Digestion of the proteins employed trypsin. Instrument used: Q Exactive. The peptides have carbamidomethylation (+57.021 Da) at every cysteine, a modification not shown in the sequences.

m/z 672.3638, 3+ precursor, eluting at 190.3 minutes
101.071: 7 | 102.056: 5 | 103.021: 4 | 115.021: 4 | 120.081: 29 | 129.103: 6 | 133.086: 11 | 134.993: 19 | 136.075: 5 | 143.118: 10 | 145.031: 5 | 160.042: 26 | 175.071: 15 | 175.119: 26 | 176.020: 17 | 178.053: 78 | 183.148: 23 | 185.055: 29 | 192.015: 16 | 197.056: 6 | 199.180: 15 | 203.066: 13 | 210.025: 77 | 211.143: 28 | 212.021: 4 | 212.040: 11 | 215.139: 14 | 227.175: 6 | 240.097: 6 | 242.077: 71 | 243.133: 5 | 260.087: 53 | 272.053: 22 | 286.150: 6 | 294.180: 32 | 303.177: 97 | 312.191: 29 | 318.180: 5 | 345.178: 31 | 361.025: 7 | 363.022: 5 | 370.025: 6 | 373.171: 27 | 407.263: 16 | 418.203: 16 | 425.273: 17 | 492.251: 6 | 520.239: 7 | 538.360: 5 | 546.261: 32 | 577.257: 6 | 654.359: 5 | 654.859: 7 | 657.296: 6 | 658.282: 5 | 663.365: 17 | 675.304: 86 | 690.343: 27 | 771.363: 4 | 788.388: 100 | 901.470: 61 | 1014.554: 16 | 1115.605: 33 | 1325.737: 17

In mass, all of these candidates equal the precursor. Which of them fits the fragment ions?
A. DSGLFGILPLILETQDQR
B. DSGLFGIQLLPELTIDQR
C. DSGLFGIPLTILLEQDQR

C, DSGLFGIPLTILLEQDQR. Matches among the b and y ions: 13 for A, 11 for B and 16 for C.

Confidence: confident, 99%
Explained peaks: 788.388 (y6); 303.177 (y2); 675.304 (y5); 242.077 (b3-H2O); 901.470 (y7); 260.087 (b3); 1115.605 (y9); 546.261 (y4); 294.180 (int PLT-H2O); 345.178 (a4); 312.191 (int PLT); 120.081 (immonium F); 185.055 (b2-H2O); 211.143 (int IP); 690.343 (b7); 373.171 (b4); 175.119 (y1); 183.148 (int IP-CO); 1325.737 (y11); 425.273 (int IPLT); 1014.554 (y8); 418.203 (y3); 199.180 (int IL-CO); 175.071 (a2); 215.139 (int LT); 203.066 (b2); 101.071 (immonium Q); 520.239 (b5); 654.859 (y11-NH3(2+)); 577.257 (b6); 657.296 (y5-H2O); 227.175 (int IL); 286.150 (y2-NH3); 538.360 (int PLTIL); 318.180 (int GLF); 658.282 (y5-NH3); 102.056 (immonium E); 243.133 (int LE); 771.363 (y6-NH3)